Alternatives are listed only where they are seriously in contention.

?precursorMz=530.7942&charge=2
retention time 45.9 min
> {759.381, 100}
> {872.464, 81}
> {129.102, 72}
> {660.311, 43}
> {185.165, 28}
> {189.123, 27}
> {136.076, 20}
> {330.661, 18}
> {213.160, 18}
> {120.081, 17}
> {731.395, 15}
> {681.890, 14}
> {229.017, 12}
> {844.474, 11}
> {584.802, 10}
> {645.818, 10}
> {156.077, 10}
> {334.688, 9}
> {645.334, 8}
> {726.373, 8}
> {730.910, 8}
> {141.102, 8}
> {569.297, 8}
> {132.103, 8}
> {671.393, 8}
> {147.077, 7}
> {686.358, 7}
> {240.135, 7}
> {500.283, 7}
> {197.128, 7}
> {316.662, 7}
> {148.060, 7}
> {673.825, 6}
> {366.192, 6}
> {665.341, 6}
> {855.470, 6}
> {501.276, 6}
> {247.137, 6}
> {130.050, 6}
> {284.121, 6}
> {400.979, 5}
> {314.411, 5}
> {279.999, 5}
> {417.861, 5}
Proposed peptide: KSVGGAC(cam)VLVA
Probability: 90%
Not ruled out: none close
Calculated mass: 1059.5747 Da
Mass error: -0.8 ppm
Intensity explained: 48%
Bonds covered: 4 of 10
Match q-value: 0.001
Organism: Homo sapiens
Measured neutral mass: 1059.574 Da
Stretches of unproven order: K1-A6, V10-A11
Fragment assignments:
y2	189.123
b6	500.283
b7	660.311
b7²⁺	330.661
b8	759.381
b9	872.464
a9	844.474
int(VL-CO)	185.165
int(VL)	213.160

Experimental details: The biological material was derived from Homo sapiens. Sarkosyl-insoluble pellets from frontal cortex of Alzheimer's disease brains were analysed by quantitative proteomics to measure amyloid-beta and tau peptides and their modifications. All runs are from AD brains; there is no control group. Conditions of this sample: material: frontal cortex; clinical group: Alzheimer's disease. Digest: Lys-N. Peptides were fragmented with HCD and the spectra were recorded on Orbitrap Eclipse.